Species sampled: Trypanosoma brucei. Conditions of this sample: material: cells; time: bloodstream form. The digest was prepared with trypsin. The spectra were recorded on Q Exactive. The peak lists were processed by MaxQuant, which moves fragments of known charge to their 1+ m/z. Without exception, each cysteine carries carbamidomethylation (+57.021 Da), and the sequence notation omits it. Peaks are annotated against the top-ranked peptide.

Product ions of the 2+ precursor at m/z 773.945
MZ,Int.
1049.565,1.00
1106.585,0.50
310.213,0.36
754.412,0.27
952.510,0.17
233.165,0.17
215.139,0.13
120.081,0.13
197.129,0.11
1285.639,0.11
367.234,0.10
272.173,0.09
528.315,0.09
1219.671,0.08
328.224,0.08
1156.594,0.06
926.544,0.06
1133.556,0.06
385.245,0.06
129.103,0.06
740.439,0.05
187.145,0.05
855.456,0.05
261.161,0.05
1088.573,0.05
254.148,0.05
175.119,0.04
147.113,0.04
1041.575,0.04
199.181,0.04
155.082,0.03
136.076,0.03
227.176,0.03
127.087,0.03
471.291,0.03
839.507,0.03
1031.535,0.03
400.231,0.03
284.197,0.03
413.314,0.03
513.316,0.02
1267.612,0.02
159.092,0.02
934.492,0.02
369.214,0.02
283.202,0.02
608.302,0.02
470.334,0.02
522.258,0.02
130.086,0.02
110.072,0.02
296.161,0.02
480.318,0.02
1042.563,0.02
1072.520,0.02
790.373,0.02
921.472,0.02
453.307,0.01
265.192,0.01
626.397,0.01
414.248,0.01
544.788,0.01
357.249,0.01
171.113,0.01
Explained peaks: [(147.113, "y1+"), (471.291, "y4+"), (528.315, "y5+"), (754.412, "y7+"), (855.456, "y8+"), (952.510, "y9+"), (1049.565, "y10+"), (1106.585, "y11+"), (1219.671, "y12+"), (215.139, "b2+"), (328.224, "b3+"), (129.103, "y1-H2O+"), (130.086, "y1-NH3+"), (934.492, "y9-H2O+"), (1088.573, "y11-H2O+"), (544.788, "y11-H2O++"), (197.129, "b2-H2O+"), (310.213, "b3-H2O+"), (480.318, "b5-H2O+"), (187.145, "a2+"), (127.087, "internal GP-CO"), (155.082, "internal GP"), (171.113, "internal LG"), (199.181, "internal LL-CO"), (227.176, "internal LL"), (284.197, "internal LLG"), (296.161, "internal PPT"), (385.245, "internal TLLG"), (522.258, "internal PPTPE"), (608.302, "internal PEGPNL")]
Putative IDs:
#1 LTLLGPPTPEGPNLK (confidence 99%)
Calculated monoisotopic mass: 1545.8766 Da
Bond coverage: 10 of 14
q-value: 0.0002
Taxon: Trypanosoma brucei
Measured neutral mass: 1545.875 Da